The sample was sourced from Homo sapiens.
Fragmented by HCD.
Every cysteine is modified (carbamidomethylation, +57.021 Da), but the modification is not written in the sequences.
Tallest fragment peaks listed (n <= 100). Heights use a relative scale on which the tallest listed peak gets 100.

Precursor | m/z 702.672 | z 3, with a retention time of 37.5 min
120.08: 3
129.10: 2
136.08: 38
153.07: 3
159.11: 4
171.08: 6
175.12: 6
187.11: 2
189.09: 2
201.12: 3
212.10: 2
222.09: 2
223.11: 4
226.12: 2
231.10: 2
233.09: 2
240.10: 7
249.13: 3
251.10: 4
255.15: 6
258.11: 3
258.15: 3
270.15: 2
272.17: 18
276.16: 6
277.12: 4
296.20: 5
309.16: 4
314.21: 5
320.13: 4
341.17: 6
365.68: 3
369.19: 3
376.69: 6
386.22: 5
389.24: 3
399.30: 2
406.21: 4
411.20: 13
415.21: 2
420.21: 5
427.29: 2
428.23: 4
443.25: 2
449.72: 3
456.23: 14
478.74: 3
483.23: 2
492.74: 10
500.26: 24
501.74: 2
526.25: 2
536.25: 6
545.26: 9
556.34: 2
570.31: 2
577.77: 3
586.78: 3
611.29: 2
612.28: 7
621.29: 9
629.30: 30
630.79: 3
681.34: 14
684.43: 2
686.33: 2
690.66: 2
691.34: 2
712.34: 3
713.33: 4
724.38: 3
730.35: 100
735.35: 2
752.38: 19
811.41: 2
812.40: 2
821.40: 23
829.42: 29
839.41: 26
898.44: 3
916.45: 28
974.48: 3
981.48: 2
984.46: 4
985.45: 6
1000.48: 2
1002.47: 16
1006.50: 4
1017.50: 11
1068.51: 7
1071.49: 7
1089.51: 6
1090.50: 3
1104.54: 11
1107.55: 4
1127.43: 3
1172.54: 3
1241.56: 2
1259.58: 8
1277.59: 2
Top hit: PPNFPQASYSTSVTENNPR
Chance of being right: 99%
Alternative assignments: none close
Chemical formula: C91H136N26O32; Theoretical neutral mass: 2104.9814 Da; Explained intensity: 76%; Precursor neutral mass: 2104.994 Da; Stretches of unproven order: P1-N3, P5-Q6
Peak assignments: immonium F 120.08, immonium Y 136.08, internal-SV-CO 159.11, internal-ST-H2O 171.08, y1 175.12, internal-SV 187.11, internal-ST 189.09, internal-VT 201.12, internal-PN 212.10, internal-SY-CO 223.11, internal-PQ 226.12, internal-TE 231.10, internal-SY-H2O 233.09, internal-SY 251.10, y2-NH3 255.15, y2 272.17, b3 309.16, y6^2 365.68, y3-NH3 369.19, y3 386.22, y7-H2O^2 406.21, y7^2 415.21, a4 428.23, y8-H2O^2 449.72, b4 456.23, y4-NH3 483.23, y4 500.26, b5-NH3 536.25, y5-H2O 611.29, y5-NH3 612.28, y5 629.30, b6 681.34, y6-H2O 712.34, a7 724.38, y6 730.35, b7-NH3 735.35, b7 752.38, y7-H2O 811.41, y7-NH3 812.40, b8-H2O 821.40, y7 829.42, b8 839.41, y8-H2O 898.44, y8 916.45, a9 974.48, b9-H2O 984.46, b9-NH3 985.45, y9-NH3 1000.48, b9 1002.47, y9 1017.50, b10-H2O 1071.49, b10 1089.51, y10 1104.54, b11-H2O 1172.54, b12-H2O 1259.58, b12 1277.59